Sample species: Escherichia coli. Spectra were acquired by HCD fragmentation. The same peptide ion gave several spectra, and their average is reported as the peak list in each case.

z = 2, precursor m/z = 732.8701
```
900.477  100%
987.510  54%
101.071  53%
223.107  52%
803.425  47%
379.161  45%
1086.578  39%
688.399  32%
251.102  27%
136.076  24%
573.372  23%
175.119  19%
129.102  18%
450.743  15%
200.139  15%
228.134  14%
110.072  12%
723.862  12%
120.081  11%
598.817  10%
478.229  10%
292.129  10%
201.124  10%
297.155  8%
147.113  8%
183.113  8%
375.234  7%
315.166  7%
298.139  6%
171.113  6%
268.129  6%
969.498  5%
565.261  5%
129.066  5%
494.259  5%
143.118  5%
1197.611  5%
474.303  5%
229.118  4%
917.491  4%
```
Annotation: 175.119 (y1 +R), 375.234 (y3 +SI), 474.303 (y4 +V), 573.372 (y5 +V), 688.399 (y6 +D), 803.425 (y7 +N[Deamidated]), 900.477 (y8 +P), 450.743 (y8²⁺), 987.510 (y9 +S), 494.259 (y9²⁺), 1086.578 (y10 +V), 251.102 (b2 +SY), 379.161 (b3 +Q), 478.229 (b4 +V), 565.261 (b5 +S), 969.498 (y9-H2O), 1197.611 (y11-NH3), 598.817 (y11-H2O²⁺), 223.107 (a2), 723.862 (p-H2O²⁺), 183.113 (internal-SI-H2O), 200.139 (internal-QV-CO), 201.124 (internal-SI), 228.134 (internal-QV), 292.129 (internal-YQ), 297.155 (internal-QVS-H2O), 315.166 (internal-QVS), 101.071 (immonium Q), 136.076 (immonium Y)
Best candidate: SYQVSPN[Deamidated]DVVSIR
Assignment confidence: confident
Modifications: deamidation on N7
Formula: C63H101N17O23
Theoretical neutral mass: 1463.7256 Da
Intensity explained: 89%
Organism: Escherichia coli